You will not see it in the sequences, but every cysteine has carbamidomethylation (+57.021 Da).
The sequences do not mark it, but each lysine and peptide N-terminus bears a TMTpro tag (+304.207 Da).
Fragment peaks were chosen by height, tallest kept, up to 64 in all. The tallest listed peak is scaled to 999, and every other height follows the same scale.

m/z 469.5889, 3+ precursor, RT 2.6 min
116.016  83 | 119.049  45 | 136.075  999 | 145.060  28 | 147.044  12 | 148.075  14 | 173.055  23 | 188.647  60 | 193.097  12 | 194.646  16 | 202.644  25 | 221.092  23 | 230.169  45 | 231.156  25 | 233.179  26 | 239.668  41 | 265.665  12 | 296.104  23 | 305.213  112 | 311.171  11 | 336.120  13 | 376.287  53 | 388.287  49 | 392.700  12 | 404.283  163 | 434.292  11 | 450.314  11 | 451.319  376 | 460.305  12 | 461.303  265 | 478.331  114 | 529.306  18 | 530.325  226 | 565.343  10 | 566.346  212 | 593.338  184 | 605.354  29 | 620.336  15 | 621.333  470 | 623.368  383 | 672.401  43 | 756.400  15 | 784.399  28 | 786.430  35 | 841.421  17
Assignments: y1 = 451.319, y2 = 566.346, y3 = 623.368, y4 = 786.430, b1 = 404.283, b2 = 461.303, b3 = 621.333, b4 = 784.399, b5 = 841.421, y1-NH3 = 434.292, y3-H2O = 605.354, a1 = 376.287, a3 = 593.338, a4 = 756.400, internal GD-CO = 145.060, internal GD = 173.055, internal YG-CO = 193.097, internal YG = 221.092, internal YGD = 336.120, Imm-Y = 136.075, tag ion = 305.213
Ranked matches:
  VGCYGDK [99%]
PTMs: only the fixed ones | Theoretical neutral mass: 1405.7521 Da | Precursor mass error: -5.1 ppm | Measured neutral mass: 1405.745 Da | Residues whose order the peaks leave open: none

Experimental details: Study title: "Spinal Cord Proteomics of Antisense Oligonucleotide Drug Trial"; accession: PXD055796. The specimen is from Homo sapiens. Sample conditions: run type: fraction series; material: spinal cord tissue; extract: high-pH reversed-phase peptide fraction; fraction: 86. Proteolytic enzyme: trypsin. The instrument was Orbitrap Astral, and the fragmentation method was HCD.